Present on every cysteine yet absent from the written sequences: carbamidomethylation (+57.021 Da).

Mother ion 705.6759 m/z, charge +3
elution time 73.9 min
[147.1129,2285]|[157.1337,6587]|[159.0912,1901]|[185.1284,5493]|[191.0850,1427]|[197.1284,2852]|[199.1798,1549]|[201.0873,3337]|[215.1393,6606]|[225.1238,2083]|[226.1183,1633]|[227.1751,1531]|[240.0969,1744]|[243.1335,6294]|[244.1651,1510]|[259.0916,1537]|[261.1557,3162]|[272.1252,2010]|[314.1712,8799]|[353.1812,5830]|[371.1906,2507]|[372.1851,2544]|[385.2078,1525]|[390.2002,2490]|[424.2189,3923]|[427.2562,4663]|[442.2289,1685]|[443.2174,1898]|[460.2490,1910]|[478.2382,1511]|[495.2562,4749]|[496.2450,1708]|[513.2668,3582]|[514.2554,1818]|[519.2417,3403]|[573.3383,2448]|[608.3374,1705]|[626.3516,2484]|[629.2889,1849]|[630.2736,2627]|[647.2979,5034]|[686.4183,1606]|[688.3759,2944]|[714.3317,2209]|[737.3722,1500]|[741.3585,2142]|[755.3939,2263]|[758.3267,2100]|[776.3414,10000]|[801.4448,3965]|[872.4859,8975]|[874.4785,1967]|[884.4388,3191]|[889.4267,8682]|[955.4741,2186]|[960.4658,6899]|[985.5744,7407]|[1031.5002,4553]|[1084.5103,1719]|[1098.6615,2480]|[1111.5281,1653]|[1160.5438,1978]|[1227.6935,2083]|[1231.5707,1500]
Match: ELQAALEEAEAALEQEENK (0.99)
Mods: none; Error: +2.1 ppm; Intensity explained: 68%; Cleavages seen: 17 of 18; Protein match: Myosin heavy chain, muscle (PSYICH_LOCUS1747, A0A9P0CBR1); Measured neutral mass: 2114.006 Da; Specificity: one end was not made by the enzyme; Order taken from the database: E1-L2
Explained peaks:
147.1129,y(1) +K
261.1557,y(2) +N
390.2002,y(3) +E
519.2417,y(4) +E
647.2979,y(5) +Q
776.3414,y(6) +E
889.4267,y(7) +L
960.4658,y(8) +A
1031.5002,y(9) +A
1160.5438,y(10) +E
1231.5707,y(11) +A
243.1335,b(2) +EL
371.1906,b(3) +Q
442.2289,b(4) +A
513.2668,b(5) +A
626.3516,b(6) +L
755.3939,b(7) +E
884.4388,b(8) +E
955.4741,b(9) +A
1084.5103,b(10) +E
372.1851,y(3)-18
629.2889,y(5)-18
630.2736,y(5)-17
758.3267,y(6)-18
225.1238,b(2)-18
353.1812,b(3)-18
424.2189,b(4)-18
495.2562,b(5)-18
496.2450,b(5)-17
608.3374,b(6)-18
215.1393,a(2)
157.1337,int AL-28
185.1284,int AL
201.0873,int EA
259.0916,int EE
272.1252,int AEA
314.1712,int ALE
385.2078,int AALE

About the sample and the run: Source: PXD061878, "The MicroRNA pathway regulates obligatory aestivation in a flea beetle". Taxonomy: Psylliodes chrysocephalus. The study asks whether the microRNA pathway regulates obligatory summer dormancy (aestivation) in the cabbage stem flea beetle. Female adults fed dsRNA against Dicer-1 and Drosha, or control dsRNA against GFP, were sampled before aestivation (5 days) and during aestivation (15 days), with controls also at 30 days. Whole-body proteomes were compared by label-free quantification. Experimental condition: material: whole body, adult females (pool of 4). Protease for the digest: trypsin. The instrument in this experiment was Q Exactive; ions were fragmented by HCD.